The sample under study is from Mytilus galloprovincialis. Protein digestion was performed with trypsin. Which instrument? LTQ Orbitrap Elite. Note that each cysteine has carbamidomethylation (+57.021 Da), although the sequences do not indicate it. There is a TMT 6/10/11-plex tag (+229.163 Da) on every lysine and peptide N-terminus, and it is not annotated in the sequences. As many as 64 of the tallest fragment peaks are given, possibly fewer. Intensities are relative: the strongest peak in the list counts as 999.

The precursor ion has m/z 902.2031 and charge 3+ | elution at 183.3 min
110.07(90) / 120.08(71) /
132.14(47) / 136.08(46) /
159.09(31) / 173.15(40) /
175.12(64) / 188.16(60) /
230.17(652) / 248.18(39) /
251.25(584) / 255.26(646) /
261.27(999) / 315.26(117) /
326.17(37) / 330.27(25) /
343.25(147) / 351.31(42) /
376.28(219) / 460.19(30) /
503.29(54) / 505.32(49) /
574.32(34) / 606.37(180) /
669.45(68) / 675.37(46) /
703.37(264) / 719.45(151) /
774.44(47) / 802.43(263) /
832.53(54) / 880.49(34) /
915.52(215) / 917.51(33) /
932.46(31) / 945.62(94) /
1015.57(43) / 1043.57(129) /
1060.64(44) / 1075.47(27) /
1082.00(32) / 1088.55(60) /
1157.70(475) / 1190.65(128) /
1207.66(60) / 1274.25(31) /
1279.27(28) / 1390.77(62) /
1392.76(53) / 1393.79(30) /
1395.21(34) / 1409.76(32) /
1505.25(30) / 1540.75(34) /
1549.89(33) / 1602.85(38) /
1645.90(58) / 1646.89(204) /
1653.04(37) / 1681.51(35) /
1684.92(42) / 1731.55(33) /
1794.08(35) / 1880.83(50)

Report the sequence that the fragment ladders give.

A neutral mass of 2703.587 Da follows from the precursor at m/z 902.2031 with charge 3+.

Start at 19.018 (water plus a proton) and follow the y series from the C-terminus:
y1 376.28: +357.26 = K(+229.16)
y2 505.32: +129.04 = E
y3 606.37: +101.05 = T
y4 719.45: +113.08 = L/I
y5 832.53: +113.08 = L/I
y6 945.62: +113.09 = L/I
y7 1060.64: +115.02 = D
y8 1157.70: +97.06 = P
From the last y ion to the intact peptide (MH+): 1546.89 = an open gap

b fragments, read from the N-terminus, starting with one proton (1.007):
b1 343.25: +342.24 = L/I with the terminal +229.16
b2 503.29: +160.04 = C(+57.02)
b3 574.32: +71.03 = A
b4 703.37: +129.05 = E
b5 802.43: +99.06 = V
b6 915.52: +113.09 = L/I
b7 1043.57: +128.05 = Q
b8 1190.65: +147.08 = F

b 1190.65 plus y 1157.70 differs from the neutral mass plus two protons by 357.25 = K(+229.16)

Match = ICAEVIQFKPDLIITEK, mass (calc.) = 2703.585 Da. The ladders do not distinguish L from I.

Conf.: near certain
Interpreted peaks: 376.28 is y1, 505.32 is y2, 606.37 is y3, 719.45 is y4, 832.53 is y5, 945.62 is y6, 1060.64 is y7, 1157.70 is y8, 343.25 is b1, 503.29 is b2, 574.32 is b3, 703.37 is b4, 802.43 is b5, 915.52 is b6, 1043.57 is b7, 1190.65 is b8, 774.44 is b9²⁺, 880.49 is b11²⁺, 315.26 is a1, 675.37 is a4, 326.17 is internal PDL, 460.19 is internal CAEV, 120.08 is immonium F, 230.17 is tag ion